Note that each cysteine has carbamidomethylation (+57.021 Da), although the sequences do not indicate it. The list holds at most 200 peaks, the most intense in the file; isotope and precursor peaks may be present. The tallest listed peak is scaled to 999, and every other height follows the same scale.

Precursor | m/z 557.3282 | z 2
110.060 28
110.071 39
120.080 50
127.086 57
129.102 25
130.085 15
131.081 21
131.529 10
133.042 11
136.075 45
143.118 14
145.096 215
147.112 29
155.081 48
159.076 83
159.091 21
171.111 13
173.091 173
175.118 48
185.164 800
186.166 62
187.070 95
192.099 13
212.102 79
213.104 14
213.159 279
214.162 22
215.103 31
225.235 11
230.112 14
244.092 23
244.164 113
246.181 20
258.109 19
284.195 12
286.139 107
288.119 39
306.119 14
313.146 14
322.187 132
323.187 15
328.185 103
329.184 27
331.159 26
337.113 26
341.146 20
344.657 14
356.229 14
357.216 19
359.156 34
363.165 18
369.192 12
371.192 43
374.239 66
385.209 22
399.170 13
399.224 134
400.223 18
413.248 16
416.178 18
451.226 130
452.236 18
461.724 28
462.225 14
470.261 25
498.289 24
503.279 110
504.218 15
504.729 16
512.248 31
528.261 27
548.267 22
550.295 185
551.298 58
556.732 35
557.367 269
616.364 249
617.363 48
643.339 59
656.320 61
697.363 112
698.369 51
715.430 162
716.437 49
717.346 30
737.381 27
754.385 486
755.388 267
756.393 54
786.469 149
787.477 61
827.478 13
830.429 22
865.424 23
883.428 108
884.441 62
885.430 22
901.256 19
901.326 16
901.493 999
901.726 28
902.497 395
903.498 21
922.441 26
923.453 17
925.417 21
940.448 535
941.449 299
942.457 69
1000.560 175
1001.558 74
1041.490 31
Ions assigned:
y1	147.112
y2	246.181
y3	374.239
y4	503.279
y5	616.364
y6	715.430
y7	786.469
y8	901.493
y9	1000.560
b2	213.159
b3	328.185
b4	399.224
b5	498.289
y1-H2O	129.102
y1-NH3	130.085
y3-H2O	356.229
y3-NH3	357.216
a2	185.164
int AV-CO	143.118
int DA-CO	159.076
int AV	171.111
int DA	187.070
int VD	215.103
int EQ	258.109
int AVI	284.195
int VDA	286.139
int IEQ	371.192
int VDAV	385.209
int VIEQ	470.261
a2 13C	186.166
b2 13C	214.162
b4 13C	400.223
y5 13C	617.363
y6 13C	716.437
y7 13C	787.477
y8 13C	902.497
y8 13C2	903.498
y9 13C	1001.558
Likeliest peptide: IVDAVIEQVK
Match confidence: 99%
Modifications: none | Formula: C50H88N12O16 | Calculated mass: 1112.6441 Da | Precursor error: -2.0 ppm | Cleavages seen: 9 of 9 | Species: Homo sapiens | Neutral mass: 1112.642 Da | Order not fixed by the main ion series: none
Further peaks fit a co-eluting peptide: ATGEGFVEFR [z=2] - b2 173.091, y1 175.118, b3 230.112, y2 322.187, b4 359.156, b5 416.178, y3 451.226, y4 550.295, y5 697.363, y6 754.385, y7 883.428, y8 940.448, y9 1041.490

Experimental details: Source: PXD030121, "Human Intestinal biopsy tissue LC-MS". The sample was prepared from Homo sapiens. The sample: material: colon biopsy tissue; clinical group: severe ulcerative colitis; treatment: none (no infliximab history). Protease: trypsin. Run on Orbitrap Exploris 480, fragmented with HCD.